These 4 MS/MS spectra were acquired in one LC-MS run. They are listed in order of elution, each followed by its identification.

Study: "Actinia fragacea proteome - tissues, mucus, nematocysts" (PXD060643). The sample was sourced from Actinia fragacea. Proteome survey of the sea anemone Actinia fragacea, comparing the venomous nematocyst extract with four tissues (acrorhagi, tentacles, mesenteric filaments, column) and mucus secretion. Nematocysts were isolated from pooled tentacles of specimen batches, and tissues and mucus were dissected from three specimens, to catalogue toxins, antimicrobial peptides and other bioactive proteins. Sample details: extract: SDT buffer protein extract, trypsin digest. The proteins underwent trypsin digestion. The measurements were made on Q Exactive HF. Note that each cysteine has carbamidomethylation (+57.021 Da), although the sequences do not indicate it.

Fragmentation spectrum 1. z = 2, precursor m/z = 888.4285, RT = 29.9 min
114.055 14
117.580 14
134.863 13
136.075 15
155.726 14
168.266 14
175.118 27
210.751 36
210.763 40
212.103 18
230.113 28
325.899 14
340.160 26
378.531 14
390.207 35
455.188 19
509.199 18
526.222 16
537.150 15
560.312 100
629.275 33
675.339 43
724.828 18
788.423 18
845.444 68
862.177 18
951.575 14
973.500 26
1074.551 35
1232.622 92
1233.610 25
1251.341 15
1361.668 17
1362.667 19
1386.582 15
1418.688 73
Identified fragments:
y1 175.118
y3 390.207
y5 560.312
y6 675.339
y7 788.423
y8 845.444
y9 973.500
y10 1074.551
y12 1232.622
y13 1361.668
y14 1418.688
b3 230.113
b3-H2O 212.103
b4-H2O 340.160
b6-H2O 526.222
y13 isotope 1362.667
Peptide matches:
1) AGTQGEGTTQGLDGLSQR | 99%
Monoisotopic mass: 1774.8446 Da; Error: -1.2 ppm; Backbone bonds with an ion: 12 of 17; Cleavage: one end was not made by the enzyme

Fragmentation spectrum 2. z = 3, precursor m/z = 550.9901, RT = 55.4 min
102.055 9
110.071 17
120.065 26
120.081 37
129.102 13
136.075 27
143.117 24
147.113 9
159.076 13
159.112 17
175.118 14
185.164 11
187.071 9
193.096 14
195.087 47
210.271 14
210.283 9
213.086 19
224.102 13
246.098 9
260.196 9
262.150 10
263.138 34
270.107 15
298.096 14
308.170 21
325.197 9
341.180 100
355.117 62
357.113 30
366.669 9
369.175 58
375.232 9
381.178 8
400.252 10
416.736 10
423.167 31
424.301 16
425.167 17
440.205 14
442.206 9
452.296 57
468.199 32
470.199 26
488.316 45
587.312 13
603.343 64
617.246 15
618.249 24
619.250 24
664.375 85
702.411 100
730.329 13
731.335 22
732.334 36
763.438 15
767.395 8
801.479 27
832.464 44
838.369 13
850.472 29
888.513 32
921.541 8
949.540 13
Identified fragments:
y1 175.118
y3 375.232
y4 488.316
y5 603.343
y6 702.411
y7 801.479
y8 888.513
b4 452.296
b6 664.375
b7 763.438
b8 850.472
b9 949.540
b8-H2O 832.464
b8-H2O++ 416.736
a4 424.301
Peptide matches:
1) RVPVPDVSVVDLTVR | 99%
Monoisotopic mass: 1649.9465 Da; Error: +1.2 ppm; Backbone bonds with an ion: 9 of 14; Cleavage: one end was not made by the enzyme

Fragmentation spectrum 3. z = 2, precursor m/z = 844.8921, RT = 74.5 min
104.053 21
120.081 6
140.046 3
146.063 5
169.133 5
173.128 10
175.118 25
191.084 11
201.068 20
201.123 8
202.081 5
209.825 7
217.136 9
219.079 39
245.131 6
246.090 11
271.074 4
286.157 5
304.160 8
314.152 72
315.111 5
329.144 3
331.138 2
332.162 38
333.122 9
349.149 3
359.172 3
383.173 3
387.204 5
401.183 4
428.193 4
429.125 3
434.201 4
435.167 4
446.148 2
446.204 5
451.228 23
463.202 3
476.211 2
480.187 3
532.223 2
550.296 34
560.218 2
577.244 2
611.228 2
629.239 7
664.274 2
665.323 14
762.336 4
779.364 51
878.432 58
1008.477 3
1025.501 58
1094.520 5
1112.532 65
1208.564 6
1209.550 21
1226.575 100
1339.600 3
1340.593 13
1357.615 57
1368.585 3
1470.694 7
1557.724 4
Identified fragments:
y1 175.118
y2 304.160
y3 451.228
y4 550.296
y5 665.323
y6 779.364
y7 878.432
y8 1025.501
y9 1112.532
y10 1226.575
y11 1357.615
y12 1470.694
y13 1557.724
b2 219.079
b3 332.162
b4 463.202
b5 577.244
b6 664.274
y3-NH3 434.201
y6-NH3 762.336
y8-NH3 1008.477
y9-H2O 1094.520
y10-H2O 1208.564
y10-NH3 1209.550
y11-H2O 1339.600
y11-NH3 1340.593
b2-H2O 201.068
b3-H2O 314.152
b5-NH3 560.218
b12-NH3 1368.585
a2 191.084
int(SI-CO) 173.128
int(SI) 201.123
int(NS) 202.081
int(IM-CO) 217.136
int(IM) 245.131
int(MN) 246.090
int(MNS-H2O) 315.111
int(VND) 329.144
int(NSF-H2O) 331.138
int(MNS) 333.122
int(NSF) 349.149
int(IMN) 359.172
int(SIMN) 446.204
int(FVND) 476.211
int(MNSF) 480.187
M immonium 104.053
F immonium 120.081
Peptide matches:
1) MSIMNSFVNDVFER | 99%
Monoisotopic mass: 1687.7698 Da; Error: -0.1 ppm; Backbone bonds with an ion: 13 of 13; Cleavage: one end was not made by the enzyme

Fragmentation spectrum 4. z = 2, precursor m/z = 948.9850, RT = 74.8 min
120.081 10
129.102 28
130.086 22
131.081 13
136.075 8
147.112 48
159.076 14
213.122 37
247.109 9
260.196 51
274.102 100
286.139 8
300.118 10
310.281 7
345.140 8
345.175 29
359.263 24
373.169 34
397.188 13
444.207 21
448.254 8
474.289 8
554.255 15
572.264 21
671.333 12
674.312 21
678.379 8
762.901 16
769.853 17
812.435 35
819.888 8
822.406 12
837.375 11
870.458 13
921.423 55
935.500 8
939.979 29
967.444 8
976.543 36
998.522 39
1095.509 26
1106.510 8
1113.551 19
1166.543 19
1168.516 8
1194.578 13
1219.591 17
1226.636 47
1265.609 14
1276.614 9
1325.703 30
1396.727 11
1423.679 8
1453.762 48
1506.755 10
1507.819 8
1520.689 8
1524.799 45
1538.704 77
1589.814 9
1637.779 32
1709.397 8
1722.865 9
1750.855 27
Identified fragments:
y1 147.112
y2 260.196
y3 359.263
y4 474.289
y6 678.379
y10 976.543
y11 1113.551
y12 1226.636
y13 1325.703
y14 1396.727
y15 1453.762
y16 1524.799
y16++ 762.901
y17++ 812.435
b2 159.076
b3 274.102
b4 373.169
b5 444.207
b7 572.264
b8 671.333
b10 921.423
b13 1106.510
b14 1219.591
b15 1276.614
b16 1423.679
b17 1538.704
b18 1637.779
b19 1750.855
y1-H2O 129.102
y1-NH3 130.086
b7-H2O 554.255
b17-H2O 1520.689
a2 131.081
a4 345.175
a19 1722.865
precursor-H2O++ 939.979
int(ADV) 286.139
F immonium 120.081
Peptide matches:
1) SADVAGAVIDGAGLGFDVLK, carrying a sodium ion in place of a proton (+21.982 Da) at an undetermined site | 90%